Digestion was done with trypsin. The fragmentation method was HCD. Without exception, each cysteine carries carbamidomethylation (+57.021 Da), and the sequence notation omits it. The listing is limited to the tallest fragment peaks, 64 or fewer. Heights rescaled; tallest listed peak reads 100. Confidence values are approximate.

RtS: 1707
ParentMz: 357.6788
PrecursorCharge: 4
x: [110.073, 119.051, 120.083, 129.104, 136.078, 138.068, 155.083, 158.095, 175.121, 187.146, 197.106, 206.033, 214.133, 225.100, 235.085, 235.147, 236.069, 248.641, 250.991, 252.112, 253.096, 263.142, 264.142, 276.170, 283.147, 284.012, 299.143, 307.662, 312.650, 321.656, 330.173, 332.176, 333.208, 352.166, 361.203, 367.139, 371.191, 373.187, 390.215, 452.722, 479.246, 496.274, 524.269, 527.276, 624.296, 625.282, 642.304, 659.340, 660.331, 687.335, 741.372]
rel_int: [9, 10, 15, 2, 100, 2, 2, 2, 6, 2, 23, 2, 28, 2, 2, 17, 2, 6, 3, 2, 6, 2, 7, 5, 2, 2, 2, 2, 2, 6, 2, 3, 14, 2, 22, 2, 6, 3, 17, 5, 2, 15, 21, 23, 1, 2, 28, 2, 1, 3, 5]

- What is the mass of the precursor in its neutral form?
  Mass (neutral) 1426.686 Da, computed as (m/z − 1.00728) × 4.

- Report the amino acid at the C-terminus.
  R = arginine.

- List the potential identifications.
  GRFYYVDHNTR, 99%

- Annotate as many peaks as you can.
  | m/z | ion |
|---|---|
| 110.073 | immonium H |
| 120.083 | immonium F |
| 136.078 | immonium Y |
| 158.095 | y1-NH3 |
| 175.121 | y1 |
| 197.106 | b2-NH3 |
| 214.133 | b2 |
| 225.100 | DH-CO internal |
| 235.147 | YV-CO internal |
| 252.112 | HN internal |
| 253.096 | DH internal |
| 263.142 | YV internal |
| 264.142 | y4^2 |
| 276.170 | y2 |
| 312.650 | y5-H2O^2 |
| 321.656 | y5^2 |
| 333.208 | a3 |
| 352.166 | VDH internal |
| 361.203 | b3 |
| 367.139 | DHN internal |
| 371.191 | y6^2 |
| 373.187 | y3-NH3 |
| 390.215 | y3 |
| 452.722 | y7^2 |
| 496.274 | a4 |
| 524.269 | b4 |
| 527.276 | y4 |
| 624.296 | y5-H2O |
| 625.282 | y5-NH3 |
| 642.304 | y5 |
| 659.340 | a5 |
| 687.335 | b5 |
| 741.372 | y6 |

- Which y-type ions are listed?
  y1, y2, y3, y4, y5, y6 and y7.

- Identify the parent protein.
  NEDD4-like E3 ubiquitin-protein ligase WWP2 (WWP2, O00308), residues 344 to 354.

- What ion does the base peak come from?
  m/z 136.078 is due to immonium Y, that is, the immonium ion of tyrosine.